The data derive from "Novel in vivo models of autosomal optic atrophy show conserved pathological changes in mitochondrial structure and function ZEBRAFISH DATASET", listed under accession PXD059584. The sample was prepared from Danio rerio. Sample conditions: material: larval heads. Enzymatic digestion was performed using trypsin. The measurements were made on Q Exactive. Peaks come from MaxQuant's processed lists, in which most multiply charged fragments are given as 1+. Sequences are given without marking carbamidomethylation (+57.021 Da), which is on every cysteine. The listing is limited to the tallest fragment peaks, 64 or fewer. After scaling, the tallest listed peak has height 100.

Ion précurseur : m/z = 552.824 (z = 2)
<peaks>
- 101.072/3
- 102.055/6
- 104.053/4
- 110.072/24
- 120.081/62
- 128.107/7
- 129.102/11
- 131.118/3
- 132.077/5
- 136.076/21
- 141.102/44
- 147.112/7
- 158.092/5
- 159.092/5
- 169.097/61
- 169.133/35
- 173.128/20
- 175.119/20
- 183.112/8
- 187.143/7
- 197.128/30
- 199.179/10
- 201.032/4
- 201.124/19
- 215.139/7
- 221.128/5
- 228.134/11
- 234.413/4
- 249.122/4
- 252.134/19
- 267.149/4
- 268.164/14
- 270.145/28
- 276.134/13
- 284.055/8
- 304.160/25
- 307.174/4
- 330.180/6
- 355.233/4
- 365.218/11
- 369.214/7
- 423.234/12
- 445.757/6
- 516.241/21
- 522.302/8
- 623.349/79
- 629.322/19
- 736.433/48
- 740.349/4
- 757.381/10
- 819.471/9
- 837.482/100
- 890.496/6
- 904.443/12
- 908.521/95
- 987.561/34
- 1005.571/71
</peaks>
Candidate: VPATITVTFR (99%)
Molecular formula: C51H85N13O14
Calculated monoisotopic mass: 1103.6339 Da
Share of listed intensity explained: 76%
Bonds covered: 8 of 9
Observed mass: 1103.633 Da
Order not fixed by the main ion series: T8-F9
Peak identities:
120.081 → immonium F
141.102 → internal-PA-28
158.092 → y1-17
169.097 → internal-PA
169.133 → a2
173.128 → internal-TV-28
175.119 → y1
183.112 → internal-TV-18
187.143 → internal-TI-28
197.128 → b2
201.124 → internal-TV
215.139 → internal-TI
221.128 → internal-TF-28
249.122 → internal-TF
252.134 → internal-PAT-18
268.164 → b3
270.145 → internal-PAT
369.214 → b4
423.234 → y3
445.757 → y8-18(2+)
522.302 → y4
623.349 → y5
736.433 → y6
819.471 → y7-18
837.482 → y7
908.521 → y8
987.561 → y9-18
1005.571 → y9